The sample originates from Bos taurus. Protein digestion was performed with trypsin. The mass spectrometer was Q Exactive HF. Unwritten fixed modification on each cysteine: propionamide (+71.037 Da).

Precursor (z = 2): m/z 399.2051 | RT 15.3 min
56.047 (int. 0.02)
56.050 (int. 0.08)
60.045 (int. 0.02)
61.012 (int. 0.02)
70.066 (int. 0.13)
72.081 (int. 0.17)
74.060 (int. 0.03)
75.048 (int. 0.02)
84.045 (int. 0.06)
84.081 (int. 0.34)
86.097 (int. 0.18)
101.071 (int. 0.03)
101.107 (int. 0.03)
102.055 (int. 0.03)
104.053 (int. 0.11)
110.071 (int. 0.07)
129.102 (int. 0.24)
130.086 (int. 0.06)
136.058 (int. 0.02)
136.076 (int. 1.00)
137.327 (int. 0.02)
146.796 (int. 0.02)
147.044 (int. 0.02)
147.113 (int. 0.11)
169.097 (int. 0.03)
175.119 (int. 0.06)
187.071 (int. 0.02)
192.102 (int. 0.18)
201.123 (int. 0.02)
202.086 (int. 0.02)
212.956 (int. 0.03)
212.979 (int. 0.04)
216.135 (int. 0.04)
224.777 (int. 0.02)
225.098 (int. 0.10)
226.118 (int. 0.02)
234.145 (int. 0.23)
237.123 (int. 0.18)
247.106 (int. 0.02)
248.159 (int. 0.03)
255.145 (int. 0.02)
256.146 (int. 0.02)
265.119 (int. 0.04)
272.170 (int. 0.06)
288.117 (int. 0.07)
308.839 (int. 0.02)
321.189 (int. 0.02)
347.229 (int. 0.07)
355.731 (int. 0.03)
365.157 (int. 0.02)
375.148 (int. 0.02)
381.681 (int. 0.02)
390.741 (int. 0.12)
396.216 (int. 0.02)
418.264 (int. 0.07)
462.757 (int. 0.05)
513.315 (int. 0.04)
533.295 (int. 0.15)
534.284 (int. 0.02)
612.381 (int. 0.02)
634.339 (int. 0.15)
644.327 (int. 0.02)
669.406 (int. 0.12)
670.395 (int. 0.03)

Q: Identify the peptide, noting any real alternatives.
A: YTDAISK (prob. 0.99)

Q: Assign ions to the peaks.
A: 60.045 is imm. S; 74.060 is imm. T; 84.081 is imm. K-NH3; 86.097 is imm. L/I; 101.107 is imm. K; 129.102 is y(1)-H2O+; 130.086 is y(1)-NH3+; 136.076 is imm. Y; 147.113 is y(1)+; 187.071 is internal DA; 201.123 is y(4)-NH3++; 216.135 is y(2)-H2O+; 234.145 is y(2)+; 237.123 is a(2)+; 247.106 is b(2)-H2O+; 265.119 is b(2)+; 288.117 is internal TDA; 347.229 is y(3)+; 418.264 is y(4)+; 533.295 is y(5)+; 634.339 is y(6)+

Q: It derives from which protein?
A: DnaJ homolog subfamily C member 3 (DNAJC3, Q27968), residues 284 to 290.